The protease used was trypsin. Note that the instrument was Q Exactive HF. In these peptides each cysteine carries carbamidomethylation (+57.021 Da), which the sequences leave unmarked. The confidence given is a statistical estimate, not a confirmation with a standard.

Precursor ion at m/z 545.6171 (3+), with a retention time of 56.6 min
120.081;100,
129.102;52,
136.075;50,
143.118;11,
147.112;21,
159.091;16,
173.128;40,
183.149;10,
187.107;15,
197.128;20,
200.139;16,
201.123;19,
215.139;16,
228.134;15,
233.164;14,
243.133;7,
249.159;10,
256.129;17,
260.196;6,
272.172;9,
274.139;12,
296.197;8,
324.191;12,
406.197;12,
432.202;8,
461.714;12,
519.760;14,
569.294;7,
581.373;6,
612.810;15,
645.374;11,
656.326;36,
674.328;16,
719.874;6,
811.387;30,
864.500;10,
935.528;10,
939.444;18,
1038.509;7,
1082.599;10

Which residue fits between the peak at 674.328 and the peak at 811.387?
The residue mass of histidine (H) is 137.059, which matches the gap of 137.059.

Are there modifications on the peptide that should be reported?
Yes, the peptide carries cyclisation to pyroglutamate on the N-terminus.

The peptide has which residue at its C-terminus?
Arginine (R)

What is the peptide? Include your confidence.
(-17.03)-QLVSSVVQHELCPR
Confidence in the match: firm, 99%

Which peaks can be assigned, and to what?
  197.13 a2
  256.13 int VSS-H2O
  272.17 y2
  274.14 int VSS
  296.20 a3
  324.19 b3
  406.20 y6++
  432.20 y3
  461.71 y7-NH3++
  519.76 y8++
  569.29 y9++
  612.81 y10++
  656.33 y11++
  674.33 y5
  811.39 y6
  939.44 y7
  1038.51 y8

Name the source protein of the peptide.
Short palate, lung and nasal epithelium carcinoma-associated protein 2A (SPLUNC2A, P79124), residues 198 to 211; it is shared, with other genes numbering 2.

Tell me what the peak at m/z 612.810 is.
m/z 612.810 is identified as y10++, representing the last 10 residues (SVVQHELCPR), charge 2+.

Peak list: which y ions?
y2, y3, y5, y6, y7, y8, y9, y10 and y11.